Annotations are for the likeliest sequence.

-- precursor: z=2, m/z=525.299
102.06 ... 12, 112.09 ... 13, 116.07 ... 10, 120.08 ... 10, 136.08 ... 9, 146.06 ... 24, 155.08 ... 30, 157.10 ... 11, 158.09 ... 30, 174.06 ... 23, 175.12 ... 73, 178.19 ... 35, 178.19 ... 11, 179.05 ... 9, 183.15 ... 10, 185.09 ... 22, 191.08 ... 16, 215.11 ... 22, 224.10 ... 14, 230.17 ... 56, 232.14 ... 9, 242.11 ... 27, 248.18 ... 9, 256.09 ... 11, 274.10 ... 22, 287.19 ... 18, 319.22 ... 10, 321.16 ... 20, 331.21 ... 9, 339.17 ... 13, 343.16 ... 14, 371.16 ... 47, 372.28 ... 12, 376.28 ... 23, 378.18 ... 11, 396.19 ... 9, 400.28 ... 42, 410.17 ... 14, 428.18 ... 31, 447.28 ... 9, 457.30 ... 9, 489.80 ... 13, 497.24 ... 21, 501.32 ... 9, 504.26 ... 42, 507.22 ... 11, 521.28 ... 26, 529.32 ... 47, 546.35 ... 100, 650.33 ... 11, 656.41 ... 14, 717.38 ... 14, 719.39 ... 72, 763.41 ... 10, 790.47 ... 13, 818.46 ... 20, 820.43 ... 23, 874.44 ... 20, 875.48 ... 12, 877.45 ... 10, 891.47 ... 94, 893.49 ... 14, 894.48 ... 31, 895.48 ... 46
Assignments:
* 175.12 = y1
* 719.39 = b4
* 230.17 = intact tag
* 529.32 = b3
* 504.26 = y4-NH3
* 400.28 = b2
* 158.09 = y1-NH3
* 521.28 = y4
* 215.11 = y2-NH3
* 818.46 = b5
* 287.19 = b1
* 790.47 = a5
* 112.09 = immonium R-NH3
* 102.06 = immonium E
* 372.28 = a2
* 875.48 = b6
* 650.33 = y5
* 763.41 = y6
* 232.14 = y2
* 501.32 = a3
* 331.21 = y3
Candidates, best first: {"[TMT6plex]-GLEW[Trp->Kynurenin]VGR": "good, 90%"}
Molecular formula: C44[13C]4H77N12[15N]O13; Calculated monoisotopic mass: 1048.5868 Da; Explained intensity: 38%; Bond coverage: 6 of 6; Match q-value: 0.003; Order not shown by the fragments: none

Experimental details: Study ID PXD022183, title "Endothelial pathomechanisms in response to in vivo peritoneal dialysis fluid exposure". Organism of origin: Homo sapiens. The protease used was trypsin. Data were collected with HCD fragmentation on Q Exactive.